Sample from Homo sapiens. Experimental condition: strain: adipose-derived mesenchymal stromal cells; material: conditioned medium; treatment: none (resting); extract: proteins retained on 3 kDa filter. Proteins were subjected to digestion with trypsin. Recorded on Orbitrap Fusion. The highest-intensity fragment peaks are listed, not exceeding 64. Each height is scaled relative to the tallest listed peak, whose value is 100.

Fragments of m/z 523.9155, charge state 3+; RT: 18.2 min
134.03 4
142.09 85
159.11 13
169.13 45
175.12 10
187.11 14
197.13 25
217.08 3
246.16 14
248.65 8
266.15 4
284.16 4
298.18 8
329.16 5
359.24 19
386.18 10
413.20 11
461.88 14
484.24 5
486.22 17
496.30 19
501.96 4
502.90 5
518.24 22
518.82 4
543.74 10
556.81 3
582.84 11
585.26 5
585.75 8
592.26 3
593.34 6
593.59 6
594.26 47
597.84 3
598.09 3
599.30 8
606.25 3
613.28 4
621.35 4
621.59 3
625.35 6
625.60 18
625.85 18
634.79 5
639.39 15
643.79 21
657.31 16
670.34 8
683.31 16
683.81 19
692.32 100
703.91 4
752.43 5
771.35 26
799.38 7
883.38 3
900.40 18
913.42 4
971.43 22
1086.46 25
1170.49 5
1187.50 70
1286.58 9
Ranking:
1. K(+58.01)PVTDAENC(+58.01)HLAR [0.75]
Observed mass: 1568.725 Da
Fragment annotation:
* 159.11 = a1+
* 169.13 = int. PV-CO
* 175.12 = y1+
* 197.13 = int. PV
* 217.08 = int. TD
* 246.16 = y2+
* 248.65 = y4++
* 266.15 = b2-H2O+
* 284.16 = b2+
* 298.18 = int. PVT
* 329.16 = y5++
* 359.24 = y3+
* 386.18 = y6++
* 413.20 = int. PVTD
* 461.88 = y12+++
* 484.24 = int. PVTDA
* 486.22 = y8++
* 496.30 = y4+
* 518.24 = prec-NH3+++
* 543.74 = y9++
* 585.26 = y10-H2O++
* 585.75 = y10-NH3++
* 594.26 = y10++
* 599.30 = b5+
* 606.25 = b10++
* 613.28 = int. PVTDAE
* 634.79 = y11-H2O++
* 643.79 = y11++
* 657.31 = y5+
* 670.34 = b6+
* 683.31 = y12-H2O++
* 683.81 = y12-NH3++
* 692.32 = y12++
* 771.35 = y6+
* 799.38 = b7+
* 883.38 = y7-NH3+
* 900.40 = y7+
* 913.42 = b8+
* 971.43 = y8+
* 1086.46 = y9+
* 1170.49 = y10-NH3+
* 1187.50 = y10+
* 1286.58 = y11+